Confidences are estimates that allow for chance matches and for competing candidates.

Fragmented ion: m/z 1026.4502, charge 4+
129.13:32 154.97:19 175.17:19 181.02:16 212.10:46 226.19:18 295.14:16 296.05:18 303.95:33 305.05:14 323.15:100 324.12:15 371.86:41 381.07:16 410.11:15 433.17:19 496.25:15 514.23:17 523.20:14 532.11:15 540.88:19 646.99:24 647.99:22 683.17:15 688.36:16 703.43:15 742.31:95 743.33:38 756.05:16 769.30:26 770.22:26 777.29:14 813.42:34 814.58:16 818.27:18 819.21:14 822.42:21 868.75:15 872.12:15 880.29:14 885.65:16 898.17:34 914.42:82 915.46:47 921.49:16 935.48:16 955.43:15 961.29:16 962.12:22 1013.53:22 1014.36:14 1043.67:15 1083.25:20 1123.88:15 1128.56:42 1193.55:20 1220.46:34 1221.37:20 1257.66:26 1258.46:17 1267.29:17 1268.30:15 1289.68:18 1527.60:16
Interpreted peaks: -
Possible sequences: none found
Precursor neutral mass: 4101.772 Da

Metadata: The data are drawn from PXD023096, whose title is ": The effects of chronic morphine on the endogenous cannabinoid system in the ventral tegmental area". The sample derives from Rattus norvegicus. Conditions of this sample: strain: Sprague Dawley; material: ventral tegmental area tissue; extract: RIPA lysate, SDS-PAGE in-gel trypsin digest. Analysis was carried out on Orbitrap Fusion Lumos. MS2 resolution: low (0.5 m/z tolerance).